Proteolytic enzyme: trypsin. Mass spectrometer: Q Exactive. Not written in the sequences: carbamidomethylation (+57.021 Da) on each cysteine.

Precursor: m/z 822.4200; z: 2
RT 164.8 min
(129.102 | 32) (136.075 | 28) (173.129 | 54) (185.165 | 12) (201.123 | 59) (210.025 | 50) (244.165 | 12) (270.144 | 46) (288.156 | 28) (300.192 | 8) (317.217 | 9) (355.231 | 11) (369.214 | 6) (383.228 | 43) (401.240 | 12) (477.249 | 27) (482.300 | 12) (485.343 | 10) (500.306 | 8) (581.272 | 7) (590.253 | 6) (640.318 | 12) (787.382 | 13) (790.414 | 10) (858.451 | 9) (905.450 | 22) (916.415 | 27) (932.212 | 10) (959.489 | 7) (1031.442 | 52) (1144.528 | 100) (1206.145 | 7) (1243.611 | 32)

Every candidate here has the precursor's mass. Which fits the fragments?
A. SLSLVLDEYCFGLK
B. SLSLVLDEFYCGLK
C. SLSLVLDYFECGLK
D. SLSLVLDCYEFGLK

Answer B: SLSLVLDEFYCGLK. How many b and y ions match? 10 for A, 12 for B, 10 for C and 9 for D.

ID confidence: almost certain, 99%
Interpreted peaks: 129.102 (y1-H2O) | 136.075 (immonium Y) | 173.129 (a2) | 201.123 (b2) | 270.144 (b3-H2O) | 288.156 (b3) | 300.192 (y3-NH3) | 317.217 (y3) | 383.228 (b4-H2O) | 401.240 (b4) | 477.249 (y4) | 482.300 (b5-H2O) | 500.306 (b5) | 640.318 (y5) | 787.382 (y6) | 916.415 (y7) | 1031.442 (y8) | 1144.528 (y9) | 1243.611 (y10)